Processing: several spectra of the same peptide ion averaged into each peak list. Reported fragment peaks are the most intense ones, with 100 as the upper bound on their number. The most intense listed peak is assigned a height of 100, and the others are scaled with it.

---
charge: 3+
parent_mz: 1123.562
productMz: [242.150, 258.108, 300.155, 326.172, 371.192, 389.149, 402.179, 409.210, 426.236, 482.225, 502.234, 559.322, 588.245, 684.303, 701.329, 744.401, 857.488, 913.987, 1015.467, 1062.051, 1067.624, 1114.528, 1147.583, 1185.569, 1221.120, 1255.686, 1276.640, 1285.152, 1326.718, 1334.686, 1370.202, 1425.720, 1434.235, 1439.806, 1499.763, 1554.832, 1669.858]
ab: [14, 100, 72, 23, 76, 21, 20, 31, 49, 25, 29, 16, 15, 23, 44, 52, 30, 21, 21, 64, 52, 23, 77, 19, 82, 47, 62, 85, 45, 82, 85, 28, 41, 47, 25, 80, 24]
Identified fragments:
y5 559.322
y7 +NA 744.401
y8 +I 857.488
y10 +PL 1067.624
y12 +MG 1255.686
y13 +A 1326.718
y14 +I 1439.806
y15 +D 1554.832
y16 +N[Deamidated] 1669.858
y20(2+) 1062.051
y22(2+) +GN 1147.583
y23(2+) +F 1221.120
y24(2+) +Q 1285.152
y25(2+) +V 1334.686
y27(2+) +QA 1434.235
y28(2+) +M 1499.763
b3 +LGE 300.155
b4 +A 371.192
b5 +M 502.234
b7 +QA 701.329
y24-17(2+) 1276.640
y27-17(2+) 1425.720
b7-17 684.303
b11-18 1114.528
int GEA 258.108
int GEAM 389.149
int AMQA 402.179
Hits:
* LGEAMQAVQFGNPAERN[Deamidated]DIAMGPLINAAALER [95%]
Modified residues: deamidation on N17
Chemical formula: C144H234N42O47S2
Explained intensity: 82%

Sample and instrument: Origin (species): Escherichia coli. Fragmentation type: HCD.